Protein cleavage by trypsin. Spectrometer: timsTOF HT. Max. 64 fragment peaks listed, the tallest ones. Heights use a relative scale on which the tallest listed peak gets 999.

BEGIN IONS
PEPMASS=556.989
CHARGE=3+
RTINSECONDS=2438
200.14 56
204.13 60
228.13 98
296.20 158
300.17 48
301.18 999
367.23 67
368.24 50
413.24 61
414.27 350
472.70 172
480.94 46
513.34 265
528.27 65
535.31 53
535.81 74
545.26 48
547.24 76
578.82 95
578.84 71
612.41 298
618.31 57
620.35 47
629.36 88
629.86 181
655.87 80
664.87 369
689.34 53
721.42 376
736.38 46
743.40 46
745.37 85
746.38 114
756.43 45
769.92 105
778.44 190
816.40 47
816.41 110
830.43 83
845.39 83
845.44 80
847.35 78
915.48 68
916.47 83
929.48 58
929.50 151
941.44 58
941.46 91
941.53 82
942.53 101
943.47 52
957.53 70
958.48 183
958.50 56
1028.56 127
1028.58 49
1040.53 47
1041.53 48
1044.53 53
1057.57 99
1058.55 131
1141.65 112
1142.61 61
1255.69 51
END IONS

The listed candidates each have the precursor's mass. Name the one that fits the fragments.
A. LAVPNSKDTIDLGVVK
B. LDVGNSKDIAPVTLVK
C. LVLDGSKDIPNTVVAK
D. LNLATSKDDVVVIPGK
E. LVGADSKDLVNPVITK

Choice D (LNLATSKDDVVVIPGK). The number of matched b and y ions is 1 for A, 1 for B, 2 for C, 16 for D and 2 for E.

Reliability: 0.99
What each peak is: 301.18 = y3, 721.42 = y14^2+, 664.87 = y13^2+, 414.27 = y4, 612.41 = y6, 513.34 = y5, 778.44 = y15^2+, 958.48 = b9, 769.92 = y15-17^2+, 1057.57 = b10, 228.13 = b2, 578.82 = b11^2+, 941.46 = b9-17, 629.36 = y12^2+, 941.53 = y9, 655.87 = y13-18^2+, 367.23 = internal VIPG, 413.24 = internal DVVV, 204.13 = y2, 200.14 = a2, 535.31 = y10^2+, 1255.69 = b12, 1041.53 = b10-17 iso1, 1040.53 = b10-17, 620.35 = y12-18^2+